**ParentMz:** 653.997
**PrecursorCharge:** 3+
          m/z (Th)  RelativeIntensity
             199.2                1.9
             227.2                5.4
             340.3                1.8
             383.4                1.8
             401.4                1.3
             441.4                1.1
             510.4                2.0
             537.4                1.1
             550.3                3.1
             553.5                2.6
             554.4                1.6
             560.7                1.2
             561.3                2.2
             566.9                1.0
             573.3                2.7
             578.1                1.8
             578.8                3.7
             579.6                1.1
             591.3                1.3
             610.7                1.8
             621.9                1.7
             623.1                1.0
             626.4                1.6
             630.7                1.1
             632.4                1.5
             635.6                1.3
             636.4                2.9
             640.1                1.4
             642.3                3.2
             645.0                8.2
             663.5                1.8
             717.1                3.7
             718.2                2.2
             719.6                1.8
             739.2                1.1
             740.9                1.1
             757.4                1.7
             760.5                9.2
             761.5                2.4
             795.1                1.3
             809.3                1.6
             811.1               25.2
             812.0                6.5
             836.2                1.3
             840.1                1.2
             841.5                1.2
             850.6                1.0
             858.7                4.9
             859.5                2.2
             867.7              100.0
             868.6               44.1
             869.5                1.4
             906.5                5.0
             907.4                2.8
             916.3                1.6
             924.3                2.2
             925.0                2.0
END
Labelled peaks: y12^2+ at 717.1, y13^2+ +S at 760.5, y14^2+ +T at 811.1, y15^2+ +I at 867.7, y16^2+ +I at 924.3, b2 +LI at 227.2, y9-H2O^2+ at 550.3
Putative peptide: LIITSEEGEAIEMM(ox)IHK
Probability correct: 0.55
Alternative assignments: LIITSEEGEAIEM(ox)MIHK - 0.35
The fragments leave the site open.

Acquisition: Species in the dataset: Bathymodiolus thermophilus and Bathymodiolus azoricus. The sample: material: gill tissue. Cleavage enzyme: trypsin. Fragment tolerance: 0.5 m/z.